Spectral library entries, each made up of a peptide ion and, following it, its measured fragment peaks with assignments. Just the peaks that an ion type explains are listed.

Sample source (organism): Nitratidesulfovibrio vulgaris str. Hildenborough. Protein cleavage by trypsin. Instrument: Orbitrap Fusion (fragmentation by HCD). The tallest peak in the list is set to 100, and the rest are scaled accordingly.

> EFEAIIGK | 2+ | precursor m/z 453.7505
> 102.06 <30%> [a(1)]
> 120.08 <34%> [Imm-F]
> 129.10 <27%> [y(1)-H2O]
> 130.09 <8%> [y(1)-NH3]
> 147.11 <22%> [y(1)]
> 157.13 <4%> [int(AI-CO)]
> 185.13 <3%> [int(AI)]
> 186.12 <17%> [y(2)-H2O]
> 187.11 <7%> [y(2)-NH3]
> 201.09 <20%> [int(EA)]
> 204.14 <100%> [y(2)]
> 249.12 <33%> [a(2)]
> 259.11 <26%> [b(2)-H2O]
> 296.16 <3%> [int(EAI-H2O)]
> 314.17 <17%> [int(EAI)]
> 317.22 <66%> [y(3)]
> 348.16 <3%> [int(FEA)]
> 388.15 <41%> [b(3)-H2O]
> 430.30 <18%> [y(4)]
> 459.19 <20%> [b(4)-H2O]
> 501.34 <26%> [y(5)]
> 612.37 <11%> [y(6)-H2O]
> 630.39 <24%> [y(6)]
Chance of being right: 99%